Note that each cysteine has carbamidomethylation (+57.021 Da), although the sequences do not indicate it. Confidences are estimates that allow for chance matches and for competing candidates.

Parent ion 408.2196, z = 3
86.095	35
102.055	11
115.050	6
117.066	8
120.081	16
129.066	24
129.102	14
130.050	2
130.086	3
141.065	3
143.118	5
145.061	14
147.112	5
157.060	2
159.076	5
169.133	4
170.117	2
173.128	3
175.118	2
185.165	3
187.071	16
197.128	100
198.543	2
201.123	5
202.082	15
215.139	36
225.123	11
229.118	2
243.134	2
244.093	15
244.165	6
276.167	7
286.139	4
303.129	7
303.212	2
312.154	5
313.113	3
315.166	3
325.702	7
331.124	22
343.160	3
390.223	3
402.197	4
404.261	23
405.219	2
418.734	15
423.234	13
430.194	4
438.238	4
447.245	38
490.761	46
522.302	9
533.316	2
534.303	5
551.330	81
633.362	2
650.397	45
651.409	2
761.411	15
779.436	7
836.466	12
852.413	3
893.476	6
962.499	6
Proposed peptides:
#1 EISGGEVFTRK [almost certain]
Mods: none
Calculated monoisotopic mass: 1221.6354 Da
Error: +1.3 ppm
Cleavages seen: 9 of 10
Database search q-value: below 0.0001
Source protein: Chromatin remodeling complex subunit (SMACR_09332, A0A8S8ZGI1)
Assigned peaks:
86.095	35 "L/I immonium"
102.055	11 "a1"
115.050	6 "internal-GG"
117.066	8 "internal-SG-CO"
120.081	16 "F immonium"
129.066	24 "unknown"
129.102	14 "y1-H2O"
130.050	2 "unknown"
130.086	3 "y1-NH3"
141.065	3 "unknown"
143.118	5 "unknown"
145.061	14 "internal-SG"
147.112	5 "y1"
157.060	2 "unknown"
159.076	5 "internal-GE-CO"
169.133	4 "unknown"
170.117	2 "unknown"
173.128	3 "internal-IS-CO"
175.118	2 "unknown"
185.165	3 "unknown"
187.071	16 "internal-GE"
197.128	100 "unknown"
198.543	2 "unknown"
201.123	5 "internal-IS"
202.082	15 "internal-SGG"
215.139	36 "a2"
225.123	11 "b2-H2O"
229.118	2 "internal-EV"
243.134	2 "b2"
244.093	15 "internal-GGE"
244.165	6 "unknown"
276.167	7 "y4++"
286.139	4 "internal-GEV"
303.129	7 "unknown"
303.212	2 "y2"
312.154	5 "b3-H2O"
313.113	3 "unknown"
315.166	3 "internal-ISGG"
325.702	7 "y5++"
331.124	22 "internal-SGGE"
343.160	3 "internal-GGEV"
390.223	3 "y6++"
402.197	4 "unknown"
404.261	23 "y3"
405.219	2 "unknown"
418.734	15 "y7++"
423.234	13 "unknown"
430.194	4 "unknown"
438.238	4 "y8-H2O++"
447.245	38 "y8++"
490.761	46 "y9++"
522.302	9 "unknown"
533.316	2 "y4-H2O"
534.303	5 "y4-NH3"
551.330	81 "y4"
633.362	2 "y5-NH3"
650.397	45 "y5"
651.409	2 "unknown"
761.411	15 "unknown"
779.436	7 "y6"
836.466	12 "y7"
852.413	3 "unknown"
893.476	6 "y8"
962.499	6 "y9-H2O"

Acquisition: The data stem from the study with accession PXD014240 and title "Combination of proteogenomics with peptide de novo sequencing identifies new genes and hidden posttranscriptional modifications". The sample was taken from Sordaria macrospora. Recorded for this sample: strain: R19027 (wild type); genotype: wild type; genome: PRJNA391581; material: mycelium; time: 7 days; medium: BMM liquid medium; method: trypsin digestion, pH 8. Protease: trypsin.